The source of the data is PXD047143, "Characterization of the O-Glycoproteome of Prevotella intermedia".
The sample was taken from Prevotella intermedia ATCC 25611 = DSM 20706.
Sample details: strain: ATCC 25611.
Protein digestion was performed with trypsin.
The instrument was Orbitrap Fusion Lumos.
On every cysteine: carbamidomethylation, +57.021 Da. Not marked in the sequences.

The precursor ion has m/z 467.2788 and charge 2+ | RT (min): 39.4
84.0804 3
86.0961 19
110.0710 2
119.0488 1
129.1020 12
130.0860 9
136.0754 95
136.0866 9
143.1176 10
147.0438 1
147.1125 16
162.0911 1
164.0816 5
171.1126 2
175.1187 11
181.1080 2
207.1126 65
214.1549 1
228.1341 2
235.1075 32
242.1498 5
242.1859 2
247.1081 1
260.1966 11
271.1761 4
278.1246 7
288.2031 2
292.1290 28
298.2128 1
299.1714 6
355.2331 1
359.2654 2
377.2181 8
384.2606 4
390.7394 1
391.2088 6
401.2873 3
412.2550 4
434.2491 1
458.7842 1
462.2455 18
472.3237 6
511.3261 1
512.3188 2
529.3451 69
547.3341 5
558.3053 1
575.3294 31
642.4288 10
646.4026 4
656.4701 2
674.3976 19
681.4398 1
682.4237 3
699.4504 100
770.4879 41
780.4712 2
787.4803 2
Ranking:
  YAGIGALIR	near certain
Chemical formula: C43H72N12O11; Calculated mass: 932.5444 Da; Mass error: -1.4 ppm; Intensity explained: 73%; Order not fixed by the main ion series: none
Peak assignments:
84.0804 3 ?
86.0961 19 Imm-L/I
110.0710 2 ?
119.0488 1 ?
129.1020 12 ?
130.0860 9 ?
136.0754 95 Imm-Y
136.0866 9 ?
143.1176 10 int. GI-CO
147.0438 1 ?
147.1125 16 ?
162.0911 1 ?
164.0816 5 ?
171.1126 2 int. GI
175.1187 11 y1
181.1080 2 ?
207.1126 65 a2
214.1549 1 ?
228.1341 2 int. GIG
235.1075 32 b2
242.1498 5 int. AGI
242.1859 2 ?
247.1081 1 ?
260.1966 11 ?
271.1761 4 y2-NH3
278.1246 7 ?
288.2031 2 y2
292.1290 28 b3
298.2128 1 int. ALI
299.1714 6 int. AGIG
355.2331 1 int. IGAL
359.2654 2 ?
377.2181 8 ?
384.2606 4 y3-NH3
390.7394 1 ?
391.2088 6 ?
401.2873 3 y3
412.2550 4 ?
434.2491 1 ?
458.7842 1 ?
462.2455 18 ?
472.3237 6 y4
511.3261 1 ?
512.3188 2 y5-NH3
529.3451 69 y5
547.3341 5 ?
558.3053 1 ?
575.3294 31 ?
642.4288 10 y6
646.4026 4 ?
656.4701 2 ?
674.3976 19 ?
681.4398 1 ?
682.4237 3 y7-NH3
699.4504 100 y7
770.4879 41 y8
780.4712 2 ?
787.4803 2 ?